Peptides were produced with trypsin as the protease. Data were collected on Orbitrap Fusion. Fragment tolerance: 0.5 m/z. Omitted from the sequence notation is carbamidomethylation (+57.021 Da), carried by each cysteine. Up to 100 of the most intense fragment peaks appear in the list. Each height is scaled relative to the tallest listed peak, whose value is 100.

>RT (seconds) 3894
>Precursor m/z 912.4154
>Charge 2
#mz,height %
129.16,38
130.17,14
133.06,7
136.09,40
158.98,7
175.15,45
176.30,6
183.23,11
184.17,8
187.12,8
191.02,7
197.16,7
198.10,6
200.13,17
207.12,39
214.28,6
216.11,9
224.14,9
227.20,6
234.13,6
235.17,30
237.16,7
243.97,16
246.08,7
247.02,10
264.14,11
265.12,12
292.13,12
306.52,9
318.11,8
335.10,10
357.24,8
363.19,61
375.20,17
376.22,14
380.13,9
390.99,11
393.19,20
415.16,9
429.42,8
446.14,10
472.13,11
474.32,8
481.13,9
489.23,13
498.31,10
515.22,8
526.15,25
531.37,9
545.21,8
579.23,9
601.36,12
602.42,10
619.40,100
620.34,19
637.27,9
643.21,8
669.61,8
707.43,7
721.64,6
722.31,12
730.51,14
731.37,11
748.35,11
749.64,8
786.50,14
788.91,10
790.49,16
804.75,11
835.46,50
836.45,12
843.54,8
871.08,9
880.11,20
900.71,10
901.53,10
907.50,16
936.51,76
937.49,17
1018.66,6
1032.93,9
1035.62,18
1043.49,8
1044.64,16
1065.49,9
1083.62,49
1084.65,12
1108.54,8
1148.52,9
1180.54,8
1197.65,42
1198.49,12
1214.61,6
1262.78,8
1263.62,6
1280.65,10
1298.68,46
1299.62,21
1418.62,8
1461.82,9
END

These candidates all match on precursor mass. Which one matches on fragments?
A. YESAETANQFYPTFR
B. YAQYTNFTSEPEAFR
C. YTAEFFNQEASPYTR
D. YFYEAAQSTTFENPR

(B)

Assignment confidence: 0.99
Peak labels: 619.40 y5+, 936.51 y8+, 363.19 b3+, 835.46 y7+, 1083.62 y9+, 1298.68 y11+, 175.15 y1+, 1197.65 y10+, 207.12 a2+, 235.17 b2+, 526.15 b4+, 1299.62 y11+ iso1, 393.19 y3+, 620.34 y5+ iso1, 937.49 y8+ iso1, 375.20 y3-H2O+, 1198.49 y10+ iso1, 1084.65 y9+ iso1, 601.36 y5-H2O+, 836.45 y7+ iso1, 748.35 y6+, 498.31 a4+, 1280.65 y11-H2O+, 1461.82 y12+, 1180.54 y10-NH3+